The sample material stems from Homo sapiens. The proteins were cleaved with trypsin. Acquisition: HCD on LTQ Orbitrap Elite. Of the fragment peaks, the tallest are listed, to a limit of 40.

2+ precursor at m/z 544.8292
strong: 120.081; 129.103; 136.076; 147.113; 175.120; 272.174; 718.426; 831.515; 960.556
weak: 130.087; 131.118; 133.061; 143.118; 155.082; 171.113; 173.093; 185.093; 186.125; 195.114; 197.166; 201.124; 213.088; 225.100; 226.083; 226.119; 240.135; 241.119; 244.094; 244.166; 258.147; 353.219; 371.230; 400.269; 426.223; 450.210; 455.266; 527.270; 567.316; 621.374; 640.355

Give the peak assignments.
120.081 imm(F), 175.120 y1, 240.135 b2-H2O, 241.119 b2-NH3, 258.147 b2, 353.219 b3-H2O, 371.230 b3, 621.374 y5, 718.426 y6, 831.515 y7, 960.556 y8

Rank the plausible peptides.
KELPTVVFR, probability 99%

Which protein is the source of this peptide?
Guanine nucleotide-binding protein-like 3 (GNL3, Q9BVP2), residues 197 to 205.

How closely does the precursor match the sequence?
We calculate m/z 544.8268, so the error is +4.5 ppm.

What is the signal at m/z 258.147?
Assignment for m/z 258.147: b2, i.e. the first 2 residues (KE), charge 1+.